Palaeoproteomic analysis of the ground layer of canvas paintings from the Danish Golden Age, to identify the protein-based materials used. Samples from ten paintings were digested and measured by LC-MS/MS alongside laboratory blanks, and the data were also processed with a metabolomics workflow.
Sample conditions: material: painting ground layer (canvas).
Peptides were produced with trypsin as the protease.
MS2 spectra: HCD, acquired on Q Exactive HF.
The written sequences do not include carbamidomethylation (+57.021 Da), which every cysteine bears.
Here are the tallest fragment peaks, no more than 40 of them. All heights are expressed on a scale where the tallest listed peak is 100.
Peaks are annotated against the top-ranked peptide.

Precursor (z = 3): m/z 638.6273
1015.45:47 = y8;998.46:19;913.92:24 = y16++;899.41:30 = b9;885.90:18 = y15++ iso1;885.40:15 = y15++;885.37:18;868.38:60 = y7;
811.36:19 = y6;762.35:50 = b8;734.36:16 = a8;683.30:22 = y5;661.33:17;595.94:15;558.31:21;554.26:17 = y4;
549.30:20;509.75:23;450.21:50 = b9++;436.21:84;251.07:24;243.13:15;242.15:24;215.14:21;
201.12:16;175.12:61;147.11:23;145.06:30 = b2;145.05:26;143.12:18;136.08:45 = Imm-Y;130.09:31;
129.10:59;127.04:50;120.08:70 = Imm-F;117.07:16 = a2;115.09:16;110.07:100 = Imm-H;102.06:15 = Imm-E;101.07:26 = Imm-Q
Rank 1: SGGSGRPYHFGQESYRE (0.99)
Chemical formula: C82H116N26O28
Calculated mass: 1912.8452 Da
Precursor mass error: +7.7 ppm
Intensity explained: 53%
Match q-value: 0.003
Precursor neutral mass: 1912.860 Da
Peptide ends: one end was not made by the enzyme
Residues the ladder does not order: G3-Y8, S14-E17